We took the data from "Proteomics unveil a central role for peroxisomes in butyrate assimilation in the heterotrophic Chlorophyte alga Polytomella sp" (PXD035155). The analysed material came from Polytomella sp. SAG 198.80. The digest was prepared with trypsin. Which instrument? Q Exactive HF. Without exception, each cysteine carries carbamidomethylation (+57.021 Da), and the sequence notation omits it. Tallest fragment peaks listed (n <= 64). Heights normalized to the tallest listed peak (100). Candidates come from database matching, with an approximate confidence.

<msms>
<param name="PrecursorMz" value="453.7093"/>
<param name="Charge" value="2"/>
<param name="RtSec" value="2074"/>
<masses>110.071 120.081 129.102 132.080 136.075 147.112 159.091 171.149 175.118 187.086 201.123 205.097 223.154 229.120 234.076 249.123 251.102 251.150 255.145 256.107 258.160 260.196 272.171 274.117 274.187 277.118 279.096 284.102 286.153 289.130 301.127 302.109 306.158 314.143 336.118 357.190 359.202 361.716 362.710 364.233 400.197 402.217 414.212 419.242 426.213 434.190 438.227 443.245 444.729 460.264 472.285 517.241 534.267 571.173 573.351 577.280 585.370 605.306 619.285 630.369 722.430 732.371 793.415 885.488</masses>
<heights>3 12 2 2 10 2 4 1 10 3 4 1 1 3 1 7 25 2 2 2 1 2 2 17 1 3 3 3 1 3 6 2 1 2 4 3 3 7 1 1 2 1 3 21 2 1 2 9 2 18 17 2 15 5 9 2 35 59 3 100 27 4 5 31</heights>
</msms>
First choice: DWADIMR - 99%
Modified residues: none
Molecular formula: C39H59N11O12S
Precursor error: -2.7 ppm
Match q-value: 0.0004
Observed mass: 905.404 Da
Labelled peaks: 159.091 [Imm-W], 175.118 [y(1)], 274.117 [a(2)], 284.102 [b(2)-H2O], 289.130 [y(2)-NH3], 302.109 [b(2)], 306.158 [y(2)], 402.217 [y(3)-NH3], 419.242 [y(3)], 517.241 [y(4)-NH3], 534.267 [y(4)], 605.306 [y(5)]
Probable co-eluting peptide: FEVVYHLLSPR, 3+, precursor 453.92. Ions: 272.171 [y(2)], 277.118 [b(2)], 359.202 [y(3)], 472.285 [y(4)], 585.370 [y(5)], 722.430 [y(6)], 885.488 [y(7)]